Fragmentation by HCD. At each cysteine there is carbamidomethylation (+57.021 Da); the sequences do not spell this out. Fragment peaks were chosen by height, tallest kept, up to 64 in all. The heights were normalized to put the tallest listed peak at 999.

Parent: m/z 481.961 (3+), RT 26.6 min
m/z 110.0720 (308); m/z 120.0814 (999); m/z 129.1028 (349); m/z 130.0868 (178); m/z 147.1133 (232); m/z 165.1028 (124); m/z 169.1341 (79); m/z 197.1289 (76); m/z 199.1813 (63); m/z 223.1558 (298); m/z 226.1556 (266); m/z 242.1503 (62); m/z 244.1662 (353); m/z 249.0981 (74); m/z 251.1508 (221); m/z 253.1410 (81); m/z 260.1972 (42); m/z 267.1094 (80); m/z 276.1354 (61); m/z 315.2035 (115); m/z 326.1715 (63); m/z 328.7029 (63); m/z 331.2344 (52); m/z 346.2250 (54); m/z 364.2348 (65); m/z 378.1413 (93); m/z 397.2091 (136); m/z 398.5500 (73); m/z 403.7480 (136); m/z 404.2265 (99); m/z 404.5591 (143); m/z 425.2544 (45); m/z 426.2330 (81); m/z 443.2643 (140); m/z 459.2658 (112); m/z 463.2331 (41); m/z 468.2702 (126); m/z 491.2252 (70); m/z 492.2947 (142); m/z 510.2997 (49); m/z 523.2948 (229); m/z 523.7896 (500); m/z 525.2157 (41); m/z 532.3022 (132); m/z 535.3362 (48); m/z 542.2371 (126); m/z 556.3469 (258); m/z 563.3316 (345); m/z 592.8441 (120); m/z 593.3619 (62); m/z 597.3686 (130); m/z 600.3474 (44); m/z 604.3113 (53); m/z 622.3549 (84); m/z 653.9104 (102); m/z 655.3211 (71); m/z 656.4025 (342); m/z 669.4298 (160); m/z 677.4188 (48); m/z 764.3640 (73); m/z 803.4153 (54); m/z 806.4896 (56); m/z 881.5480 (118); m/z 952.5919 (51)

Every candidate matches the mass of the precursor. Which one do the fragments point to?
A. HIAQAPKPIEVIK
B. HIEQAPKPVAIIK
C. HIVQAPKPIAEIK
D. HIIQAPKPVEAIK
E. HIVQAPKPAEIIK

D (HIIQAPKPVEAIK). Compare the matched b and y ions: 6 for A, 6 for B, 6 for C, 14 for D and 6 for E.

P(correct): 99%
Peaks accounted for:
| m/z | ion |
|---|---|
| 147.11 | y1 |
| 260.20 | y2 |
| 331.23 | y3 |
| 656.40 | y6 |
| 328.70 | y6^2+ |
| 881.55 | y8 |
| 952.59 | y9 |
| 597.37 | y11^2+ |
| 653.91 | y12^2+ |
| 251.15 | b2 |
| 364.23 | b3 |
| 492.29 | b4 |
| 563.33 | b5 |
| 592.84 | b11^2+ |
| 129.10 | y1-18 |
| 130.09 | y1-17 |
| 346.23 | b3-18 |
| 223.16 | a2 |
| 535.34 | a5 |
| 326.17 | internal PVE |
| 397.21 | internal PVEA |
| 425.25 | internal QAPK |
| 622.35 | internal PKPVEA |
| 110.07 | imm. H |